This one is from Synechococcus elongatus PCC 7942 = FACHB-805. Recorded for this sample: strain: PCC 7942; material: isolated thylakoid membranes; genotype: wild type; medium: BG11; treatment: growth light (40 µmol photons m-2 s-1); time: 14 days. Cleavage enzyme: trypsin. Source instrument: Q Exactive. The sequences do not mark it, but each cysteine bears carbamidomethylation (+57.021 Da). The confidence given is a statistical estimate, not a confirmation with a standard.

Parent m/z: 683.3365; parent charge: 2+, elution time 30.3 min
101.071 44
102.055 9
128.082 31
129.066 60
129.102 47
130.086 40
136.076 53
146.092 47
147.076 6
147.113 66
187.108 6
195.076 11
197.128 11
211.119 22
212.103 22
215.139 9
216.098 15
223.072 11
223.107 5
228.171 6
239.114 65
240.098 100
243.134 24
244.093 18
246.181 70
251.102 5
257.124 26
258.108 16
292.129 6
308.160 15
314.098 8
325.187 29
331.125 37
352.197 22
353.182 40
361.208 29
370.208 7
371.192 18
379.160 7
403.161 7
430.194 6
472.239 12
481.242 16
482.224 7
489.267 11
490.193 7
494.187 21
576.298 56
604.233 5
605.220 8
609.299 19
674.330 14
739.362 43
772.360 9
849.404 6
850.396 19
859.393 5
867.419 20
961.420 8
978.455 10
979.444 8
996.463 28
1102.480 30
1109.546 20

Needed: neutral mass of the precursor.
1364.658 Da. Working: subtract the proton mass 1.00728 from the m/z, then multiply by 2.

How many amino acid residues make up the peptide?
It has 11 residues.

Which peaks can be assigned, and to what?
ion	m/z
a1	101.07
immonium E	102.06
y1-H2O	129.10
y1-NH3	130.09
immonium Y	136.08
y1	147.11
int IE-CO	215.14
int SQ	216.10
int YS-CO	223.11
y2-H2O	228.17
b2-H2O	239.11
b2-NH3	240.10
int IE	243.13
int QD	244.09
y2	246.18
int YS	251.10
b2	257.12
int EQ	258.11
int QY	292.13
int SQD	331.13
b3-H2O	352.20
b3-NH3	353.18
y3	361.21
b3	370.21
int QIE	371.19
int QYS	379.16
int SQDV	430.19
y4-NH3	472.24
b4-H2O	481.24
b4-NH3	482.22
y4	489.27
int YSQD	494.19
y5	576.30
b5-H2O	609.30
p-H2O++	674.33
y6	739.36
b6-H2O	772.36
y7-H2O	849.40
y7-NH3	850.40
b7-H2O	859.39
y7	867.42
y8-H2O	978.46
y8-NH3	979.44
y8	996.46
b9-H2O	1102.48
y9	1109.55

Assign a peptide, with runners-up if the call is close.
QQIEQYSQDVK, very strong

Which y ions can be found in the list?
y1, y2, y3, y4, y5, y6, y7, y8 and y9.

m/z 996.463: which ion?
The m/z 996.463 peak is y8, meaning the last 8 residues (EQYSQDVK), charge 1+.

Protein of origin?
ATP synthase subunit alpha (atpA, Q31RF1), residues 15 to 25; it is shared, with other genes numbering 1.